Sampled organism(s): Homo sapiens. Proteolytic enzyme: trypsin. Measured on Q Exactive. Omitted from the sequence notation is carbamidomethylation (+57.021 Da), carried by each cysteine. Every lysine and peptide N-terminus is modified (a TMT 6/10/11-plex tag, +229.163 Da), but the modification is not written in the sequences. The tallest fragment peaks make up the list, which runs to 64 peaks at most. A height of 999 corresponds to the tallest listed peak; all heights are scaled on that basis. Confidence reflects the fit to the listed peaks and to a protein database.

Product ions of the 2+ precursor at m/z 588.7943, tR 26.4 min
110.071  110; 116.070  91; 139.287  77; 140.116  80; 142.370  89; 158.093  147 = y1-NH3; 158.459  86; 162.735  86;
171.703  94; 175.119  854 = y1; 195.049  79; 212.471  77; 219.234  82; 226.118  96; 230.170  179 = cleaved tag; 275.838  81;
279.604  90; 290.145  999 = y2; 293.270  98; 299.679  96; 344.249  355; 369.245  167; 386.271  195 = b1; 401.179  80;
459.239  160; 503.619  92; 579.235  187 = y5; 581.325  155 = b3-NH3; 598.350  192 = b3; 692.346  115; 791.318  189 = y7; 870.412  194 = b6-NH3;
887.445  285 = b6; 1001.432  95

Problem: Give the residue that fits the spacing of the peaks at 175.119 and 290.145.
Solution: Observed 115.026, residue mass 115.027, matched to aspartate (D).

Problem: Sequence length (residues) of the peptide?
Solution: It contains 8 residues.

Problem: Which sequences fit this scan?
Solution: RPDSSDDR
Estimated confidence: fairly confident

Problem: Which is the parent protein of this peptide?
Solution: Zinc finger RNA-binding protein (ZFR, Q96KR1), residues 718 to 725.